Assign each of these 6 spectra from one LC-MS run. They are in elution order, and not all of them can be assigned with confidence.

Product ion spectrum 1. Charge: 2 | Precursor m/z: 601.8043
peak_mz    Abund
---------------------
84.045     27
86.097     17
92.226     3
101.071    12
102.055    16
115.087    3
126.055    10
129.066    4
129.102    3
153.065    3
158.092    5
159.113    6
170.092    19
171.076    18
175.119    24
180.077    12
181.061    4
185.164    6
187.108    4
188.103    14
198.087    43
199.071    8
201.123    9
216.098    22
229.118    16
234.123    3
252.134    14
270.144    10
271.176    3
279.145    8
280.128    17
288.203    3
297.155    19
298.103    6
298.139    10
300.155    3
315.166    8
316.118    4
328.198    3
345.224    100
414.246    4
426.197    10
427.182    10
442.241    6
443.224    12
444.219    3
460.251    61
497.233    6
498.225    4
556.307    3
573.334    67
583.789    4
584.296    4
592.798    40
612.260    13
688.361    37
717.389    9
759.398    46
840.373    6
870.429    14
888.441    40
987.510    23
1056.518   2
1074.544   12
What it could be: no peptide assigned

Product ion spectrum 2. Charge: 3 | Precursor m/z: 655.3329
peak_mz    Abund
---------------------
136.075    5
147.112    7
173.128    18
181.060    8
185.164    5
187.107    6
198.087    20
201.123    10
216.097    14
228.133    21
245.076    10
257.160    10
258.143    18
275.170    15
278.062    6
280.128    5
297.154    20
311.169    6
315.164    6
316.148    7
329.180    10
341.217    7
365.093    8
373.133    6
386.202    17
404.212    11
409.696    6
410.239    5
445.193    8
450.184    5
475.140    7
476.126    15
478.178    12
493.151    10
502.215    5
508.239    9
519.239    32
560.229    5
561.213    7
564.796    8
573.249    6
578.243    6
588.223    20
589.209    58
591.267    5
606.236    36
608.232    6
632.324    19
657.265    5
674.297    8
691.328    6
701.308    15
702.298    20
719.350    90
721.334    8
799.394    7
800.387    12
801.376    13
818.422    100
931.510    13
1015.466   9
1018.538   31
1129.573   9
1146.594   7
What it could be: {"QC[+45.9877]TNLIVQSIVSIDEQK": "very likely"}
Source protein: Apolipophorins (apolpp, Q9V496); Residues: 2053-2069; Species: Drosophila melanogaster
Marked peaks:
y1 147.112
int. SI-CO 173.128
int. VS 187.107
int. TN-H2O 198.087
int. SI 201.123
int. TN 216.097
int. NL 228.133
int. DE 245.076
y2-H2O 257.160
y2-NH3 258.143
y2 275.170
b2 278.062
int. VQS-H2O 297.154
int. TNL-H2O 311.169
int. VQS 315.164
int. SID 316.148
int. TNL 329.180
int. NLI 341.217
int. C[+45.9877]TN 365.093
int. DEQ 373.133
y3-H2O 386.202
y3 404.212
int. SIDE 445.193
b4-H2O 475.140
b4-NH3 476.126
int. C[+45.9877]TNL 478.178
b4 493.151
y4-NH3 502.215
y4 519.239
y10-H2O++ 564.796
a5 578.243
b5-H2O 588.223
b5-NH3 589.209
b5 606.236
y5 632.324
b6-H2O 701.308
b6-NH3 702.298
y6 719.350
y7 818.422
y8 931.510
b9-H2O 1015.466
y9 1018.538
y10-NH3 1129.573
y10 1146.594

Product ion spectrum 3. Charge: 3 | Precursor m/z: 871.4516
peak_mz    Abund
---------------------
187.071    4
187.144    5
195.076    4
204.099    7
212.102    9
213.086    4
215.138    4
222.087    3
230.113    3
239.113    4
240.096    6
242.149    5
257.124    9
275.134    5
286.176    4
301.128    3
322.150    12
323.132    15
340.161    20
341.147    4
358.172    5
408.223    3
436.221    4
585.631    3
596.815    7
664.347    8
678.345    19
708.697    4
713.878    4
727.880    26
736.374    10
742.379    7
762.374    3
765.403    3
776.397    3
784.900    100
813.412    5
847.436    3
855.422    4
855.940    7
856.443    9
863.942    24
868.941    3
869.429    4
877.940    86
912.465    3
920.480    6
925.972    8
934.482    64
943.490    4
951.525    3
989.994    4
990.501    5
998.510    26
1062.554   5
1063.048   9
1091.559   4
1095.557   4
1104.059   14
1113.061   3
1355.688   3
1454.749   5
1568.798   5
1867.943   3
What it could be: unassigned

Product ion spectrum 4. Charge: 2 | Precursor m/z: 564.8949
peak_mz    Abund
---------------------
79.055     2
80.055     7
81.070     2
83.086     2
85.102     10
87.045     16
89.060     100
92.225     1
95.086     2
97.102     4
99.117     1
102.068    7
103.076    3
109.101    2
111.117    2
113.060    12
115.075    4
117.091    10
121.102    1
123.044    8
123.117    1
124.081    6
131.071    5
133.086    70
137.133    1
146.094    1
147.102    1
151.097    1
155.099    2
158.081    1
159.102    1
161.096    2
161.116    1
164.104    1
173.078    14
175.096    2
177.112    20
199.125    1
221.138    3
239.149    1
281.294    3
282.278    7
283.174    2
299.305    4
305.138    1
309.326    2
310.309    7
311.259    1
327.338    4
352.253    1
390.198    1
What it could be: no peptide assigned

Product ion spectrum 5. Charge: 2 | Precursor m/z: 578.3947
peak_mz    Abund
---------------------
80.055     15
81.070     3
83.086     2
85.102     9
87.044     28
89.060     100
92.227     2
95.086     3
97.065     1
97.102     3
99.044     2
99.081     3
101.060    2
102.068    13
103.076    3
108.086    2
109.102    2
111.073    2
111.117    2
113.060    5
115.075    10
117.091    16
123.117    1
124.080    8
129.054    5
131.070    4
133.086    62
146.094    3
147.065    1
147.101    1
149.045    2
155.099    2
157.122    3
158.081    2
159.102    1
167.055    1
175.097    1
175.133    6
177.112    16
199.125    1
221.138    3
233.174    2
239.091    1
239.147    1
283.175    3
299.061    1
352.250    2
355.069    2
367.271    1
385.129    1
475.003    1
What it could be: no peptide assigned

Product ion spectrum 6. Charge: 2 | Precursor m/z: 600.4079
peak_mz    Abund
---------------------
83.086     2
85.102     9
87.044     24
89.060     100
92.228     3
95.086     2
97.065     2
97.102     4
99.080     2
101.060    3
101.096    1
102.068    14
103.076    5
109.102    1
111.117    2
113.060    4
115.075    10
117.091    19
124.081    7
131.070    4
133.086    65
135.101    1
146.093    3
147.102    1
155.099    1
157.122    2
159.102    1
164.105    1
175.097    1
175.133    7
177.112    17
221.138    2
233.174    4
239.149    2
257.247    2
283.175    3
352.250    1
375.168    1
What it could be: not identified

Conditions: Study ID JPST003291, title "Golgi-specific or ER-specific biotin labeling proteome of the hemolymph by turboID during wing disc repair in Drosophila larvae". Species of origin: Drosophila melanogaster. Conditions of this sample: material: larval hemolymph; genotype: fat body Mgat2-V5-TurboID (Golgi-targeted); treatment: wing disc ablation. Proteins were subjected to digestion with trypsin. Acquired on Q Exactive with HCD.